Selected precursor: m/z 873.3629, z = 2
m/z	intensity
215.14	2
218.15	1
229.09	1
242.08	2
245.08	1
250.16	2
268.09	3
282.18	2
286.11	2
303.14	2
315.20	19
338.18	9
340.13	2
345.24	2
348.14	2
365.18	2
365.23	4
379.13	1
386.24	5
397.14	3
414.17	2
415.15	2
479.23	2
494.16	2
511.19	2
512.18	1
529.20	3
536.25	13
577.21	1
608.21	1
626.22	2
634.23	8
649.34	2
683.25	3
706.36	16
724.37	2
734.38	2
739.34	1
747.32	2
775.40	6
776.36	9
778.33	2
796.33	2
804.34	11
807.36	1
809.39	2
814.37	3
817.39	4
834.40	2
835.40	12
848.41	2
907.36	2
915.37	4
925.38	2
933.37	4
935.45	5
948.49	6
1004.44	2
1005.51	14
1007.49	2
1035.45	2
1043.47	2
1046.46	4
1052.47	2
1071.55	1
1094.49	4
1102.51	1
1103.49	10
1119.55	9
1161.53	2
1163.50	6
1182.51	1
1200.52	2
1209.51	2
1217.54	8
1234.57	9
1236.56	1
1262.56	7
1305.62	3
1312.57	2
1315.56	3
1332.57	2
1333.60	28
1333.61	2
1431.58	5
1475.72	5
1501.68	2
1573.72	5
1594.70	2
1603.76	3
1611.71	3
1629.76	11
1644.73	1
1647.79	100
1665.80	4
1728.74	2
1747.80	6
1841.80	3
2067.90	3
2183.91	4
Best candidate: GGGGGQDNGLEGLGNDS(+79.97)R(+6.02) (99%)
Elemental formula: C57[13C]6H103N24O32P | Monoisotopic mass: 1744.7109 Da | Precursor error: +0.2 ppm | Taxon: Homo sapiens | Precursor neutral mass: 1744.711 Da | Order not shown by the fragments: N15-D16, S17-R18
Ion assignments:
| m/z | ion |
|---|---|
| 706.36 | y7-98 |
| 1005.51 | y10-98 |
| 536.25 | y5-98 |
| 835.40 | y8-98 |
| 804.34 | y7 |
| 1103.49 | y10 |
| 1234.57 | y12-98 |
| 1119.55 | y11-98 |
| 634.23 | y5 |
| 1217.54 | y11 |
| 948.49 | y9-98 |
| 915.37 | y8-18 |
| 1046.46 | y9 |
| 933.37 | y8 |
| 1094.49 | b13-18 |
| 529.20 | b7 |
| 397.14 | b6-17 |
| 683.25 | b9-17 |
| 1332.57 | y12 |
| 348.14 | y2 |
| 747.32 | y6 |
| 250.16 | y2-98 |
| 286.11 | b5 |
| 649.34 | y6-98 |
| 511.19 | b7-18 |
| 925.38 | b11-17 |
| 415.15 | int(GQDN) |
| 414.17 | b6 |
| 479.23 | y4-98 |
| 796.33 | b10-17 |
| 626.22 | b8-17 |
| 512.18 | b7-17 |
| 229.09 | b4 |
| 577.21 | y4 |

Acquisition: The sample was obtained from Homo sapiens. Digestion of the proteins employed trypsin. Acquired on Q Exactive HF-X. The peak lists were processed by MaxQuant, which moves fragments of known charge to their 1+ m/z.